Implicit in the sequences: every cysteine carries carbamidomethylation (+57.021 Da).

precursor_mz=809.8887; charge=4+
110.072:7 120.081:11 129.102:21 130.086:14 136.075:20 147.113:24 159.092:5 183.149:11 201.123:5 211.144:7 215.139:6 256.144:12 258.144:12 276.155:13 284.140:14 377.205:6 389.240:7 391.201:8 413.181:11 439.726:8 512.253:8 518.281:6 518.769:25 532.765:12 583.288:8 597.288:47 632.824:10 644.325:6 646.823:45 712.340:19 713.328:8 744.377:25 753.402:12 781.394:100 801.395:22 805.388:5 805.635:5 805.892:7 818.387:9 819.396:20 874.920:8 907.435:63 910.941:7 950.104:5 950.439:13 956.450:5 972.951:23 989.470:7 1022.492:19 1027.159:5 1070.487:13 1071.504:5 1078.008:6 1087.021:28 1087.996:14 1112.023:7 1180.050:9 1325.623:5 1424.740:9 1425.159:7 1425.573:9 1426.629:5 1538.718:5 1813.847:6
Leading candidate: GTISREHPWEVMPDLYFYRDPEEIEK
Certainty: 99%
Formula: C147H214N36O45S
Monoisotopic mass: 3235.5284 Da
Mass error: -0.9 ppm
Explained intensity: 82%
Cleavages seen: 15 of 25
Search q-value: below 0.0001
Precursor neutral mass: 3235.526 Da
Order not shown by the fragments: G1-E6, P13-D14, F17-D20, P21-E22
Fragment assignments: 147.113 (y1), 276.155 (y2), 389.240 (y3), 518.281 (y4), 744.377 (y6), 1325.623 (y10), 801.395 (y12(2+)), 1813.847 (y14), 907.435 (y14(2+)), 972.951 (y15(2+)), 1022.492 (y16(2+)), 1087.021 (y17(2+)), 1180.050 (y18(2+)), 819.396 (y19(3+)), 644.325 (b6), 781.394 (b7), 391.201 (b7(2+)), 439.726 (b8(2+)), 532.765 (b9(2+)), 597.288 (b10(2+)), 646.823 (b11(2+)), 712.340 (b12(2+)), 818.387 (b14(2+)), 874.920 (b15(2+)), 956.450 (b16(2+)), 950.104 (b23(3+)), 129.102 (y1-H2O), 130.086 (y1-NH3), 258.144 (y2-H2O), 1078.008 (y17-H2O(2+)), 753.402 (a7), 805.388 (precursor-H2O(4+)), 805.635 (precursor-NH3(4+)), 201.123 (internal-IS), 215.139 (internal-TI), 256.144 (internal-PW-CO), 284.140 (internal-PW), 413.181 (internal-PWE), 512.253 (internal-PWEV), 110.072 (imm(H)), 120.081 (imm(F)), 136.075 (imm(Y)), 159.092 (imm(W)), 805.892 (precursor-NH3(4+)+i), 950.439 (b23(3+)+i)

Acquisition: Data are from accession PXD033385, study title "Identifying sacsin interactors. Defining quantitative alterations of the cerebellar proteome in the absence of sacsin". The study's record names Homo sapiens and Mus musculus. Conditions of this sample: strain: C57BL/6; material: cerebellum; genotype: wild type; extract: whole tissue lysate (8 M urea); method: Orbitrap Exploris 480. Cleavage enzyme: trypsin. Dissociation method: HCD.